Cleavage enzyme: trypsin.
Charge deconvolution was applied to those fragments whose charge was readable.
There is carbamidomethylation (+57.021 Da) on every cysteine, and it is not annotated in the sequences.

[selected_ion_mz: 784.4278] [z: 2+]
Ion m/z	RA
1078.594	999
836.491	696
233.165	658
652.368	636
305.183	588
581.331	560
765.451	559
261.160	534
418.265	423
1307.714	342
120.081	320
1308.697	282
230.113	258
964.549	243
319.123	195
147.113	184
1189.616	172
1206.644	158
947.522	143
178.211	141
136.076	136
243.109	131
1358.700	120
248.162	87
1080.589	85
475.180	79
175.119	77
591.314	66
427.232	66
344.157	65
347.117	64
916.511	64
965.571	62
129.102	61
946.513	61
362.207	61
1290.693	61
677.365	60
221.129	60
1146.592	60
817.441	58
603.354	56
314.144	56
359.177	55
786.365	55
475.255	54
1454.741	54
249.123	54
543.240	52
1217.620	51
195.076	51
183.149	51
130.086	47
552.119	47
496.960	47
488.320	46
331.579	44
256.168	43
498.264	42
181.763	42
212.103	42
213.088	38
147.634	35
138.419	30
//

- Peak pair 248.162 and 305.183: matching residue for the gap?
  It works out to 57.021, which fits glycine (G) (residue mass 57.021).

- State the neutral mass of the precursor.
  1566.841 Da, found by subtracting 1.00728 from the m/z and multiplying the difference by 2.

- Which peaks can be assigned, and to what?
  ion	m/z
y1 +K	147.113
y2 +T	248.162
y3 +G	305.183
y4 +I	418.265
y5 +Y	581.331
y6 +A	652.368
y7 +L	765.451
y8 +A	836.491
y9 +Q	964.549
y10 +N	1078.594
y11 +Q	1206.644
y12 +T	1307.714
b2 +IF	261.160
b3 +T	362.207
y1-H2O	129.102
y1-NH3	130.086
y9-NH3	947.522
y11-NH3	1189.616
a2	233.165
internal TQ-H2O	212.103
internal FT-CO	221.129
internal TQ	230.113
internal QN	243.109
internal FT	249.123
internal ALA	256.168
internal NQA	314.144
internal TQN	344.157
internal NQAL	427.232
imm. F	120.081
imm. Y	136.076

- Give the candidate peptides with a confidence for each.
  IFTQNQALAYIGTK
Certainty: confident

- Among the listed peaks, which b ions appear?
  b2 and b3.

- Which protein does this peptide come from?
  DNA-directed RNA polymerase subunit beta (LOC113506057, A0A7E5WV50, Trichoplusia ni), residues 278 to 291.

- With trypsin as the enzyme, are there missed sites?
  Missed sites: 0.